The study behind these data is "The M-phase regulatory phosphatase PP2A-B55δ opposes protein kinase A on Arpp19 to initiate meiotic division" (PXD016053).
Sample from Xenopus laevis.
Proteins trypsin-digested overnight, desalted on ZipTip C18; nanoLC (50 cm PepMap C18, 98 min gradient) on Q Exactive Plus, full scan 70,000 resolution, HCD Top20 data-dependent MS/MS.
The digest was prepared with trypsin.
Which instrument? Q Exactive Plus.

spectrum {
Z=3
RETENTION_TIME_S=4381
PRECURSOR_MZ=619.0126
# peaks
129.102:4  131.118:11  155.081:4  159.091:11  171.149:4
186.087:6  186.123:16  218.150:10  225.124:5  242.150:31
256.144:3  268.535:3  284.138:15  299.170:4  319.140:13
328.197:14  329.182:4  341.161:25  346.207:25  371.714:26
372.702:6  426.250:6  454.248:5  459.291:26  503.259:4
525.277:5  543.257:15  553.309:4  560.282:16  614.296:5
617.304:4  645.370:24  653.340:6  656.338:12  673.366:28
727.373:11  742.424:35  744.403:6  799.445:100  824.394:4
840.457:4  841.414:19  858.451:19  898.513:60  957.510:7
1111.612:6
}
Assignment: LQFGNLANVVGPWIQAK (confidence 99%)
Monoisotopic mass: 1854.0152 Da | Precursor error: +0.4 ppm | Measured neutral mass: 1854.016 Da | Order taken from the database: L1-Q2, F3-N5, A16-K17
Labelled peaks: 218.150 is y2; 346.207 is y3; 459.291 is y4; 645.370 is y5; 742.424 is y6; 371.714 is y6^2; 799.445 is y7; 898.513 is y8; 242.150 is b2; 560.282 is b5; 673.366 is b6; 744.403 is b7; 858.451 is b8; 957.510 is b9; 129.102 is y1-18; 328.197 is y3-18; 329.182 is y3-17; 225.124 is b2-17; 543.257 is b5-17; 656.338 is b6-17; 727.373 is b7-17; 841.414 is b8-17; 155.081 is int(GP); 186.087 is int(AN); 256.144 is int(PW-28); 284.138 is int(PW); 299.170 is int(NLA); 319.140 is int(FGN); 341.161 is int(GPW); 159.091 is imm(W)